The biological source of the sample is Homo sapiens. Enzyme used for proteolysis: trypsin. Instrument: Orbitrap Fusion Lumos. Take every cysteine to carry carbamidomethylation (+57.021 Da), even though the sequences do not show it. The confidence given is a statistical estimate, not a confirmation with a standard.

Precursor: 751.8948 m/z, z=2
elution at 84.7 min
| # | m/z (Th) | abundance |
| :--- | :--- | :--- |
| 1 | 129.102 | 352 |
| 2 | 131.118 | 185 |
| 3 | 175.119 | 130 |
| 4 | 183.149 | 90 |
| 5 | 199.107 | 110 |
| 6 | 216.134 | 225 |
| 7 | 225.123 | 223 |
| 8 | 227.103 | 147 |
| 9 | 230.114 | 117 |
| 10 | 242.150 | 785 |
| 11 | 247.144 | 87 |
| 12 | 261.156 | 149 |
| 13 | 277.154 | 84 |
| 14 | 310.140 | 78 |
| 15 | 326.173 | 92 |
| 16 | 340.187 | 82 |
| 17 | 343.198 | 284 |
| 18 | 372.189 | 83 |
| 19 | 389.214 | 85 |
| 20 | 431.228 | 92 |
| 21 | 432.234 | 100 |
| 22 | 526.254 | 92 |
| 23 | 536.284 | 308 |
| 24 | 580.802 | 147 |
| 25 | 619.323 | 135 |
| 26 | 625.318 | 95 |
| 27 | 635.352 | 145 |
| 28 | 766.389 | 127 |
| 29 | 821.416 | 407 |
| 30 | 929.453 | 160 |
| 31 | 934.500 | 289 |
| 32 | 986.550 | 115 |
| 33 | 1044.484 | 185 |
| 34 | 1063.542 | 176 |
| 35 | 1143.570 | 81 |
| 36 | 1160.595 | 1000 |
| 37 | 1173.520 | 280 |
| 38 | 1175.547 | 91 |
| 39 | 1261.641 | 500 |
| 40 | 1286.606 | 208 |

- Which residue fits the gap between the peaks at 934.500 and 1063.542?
  The spacing of 129.042 matches glutamate (E), whose residue mass is 129.043.

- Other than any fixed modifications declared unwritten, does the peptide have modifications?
  No.

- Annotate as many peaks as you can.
  y2 (261.156) | y3 (389.214) | y4 (536.284) | y5 (635.352) | y7 (821.416) | y8 (934.500) | y9 (1063.542) | y10 (1160.595) | y10 2+ (580.802) | y11 (1261.641) | b2 (242.150) | b3 (343.198) | y1-H2O (129.102) | y3-NH3 (372.189) | y10-NH3 (1143.570) | b2-NH3 (225.123) | b3-NH3 (326.173) | TP internal (199.107) | PE internal (227.103) | QT internal (230.114) | VF internal (247.144) | PEL internal (340.187) | PELGE internal (526.254) | PELGEV internal (625.318)

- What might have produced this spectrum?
  IQTPELGEVFQNK (confidence 99%)
Probable second peptide in the scan: SKIEDYFPEFAR (2+), giving y1 (175.119) | b2 (216.134) | y5 (619.323) | y6 (766.389) | y7 (929.453) | y8 (1044.484) | y9 (1173.520) | y10 (1286.606)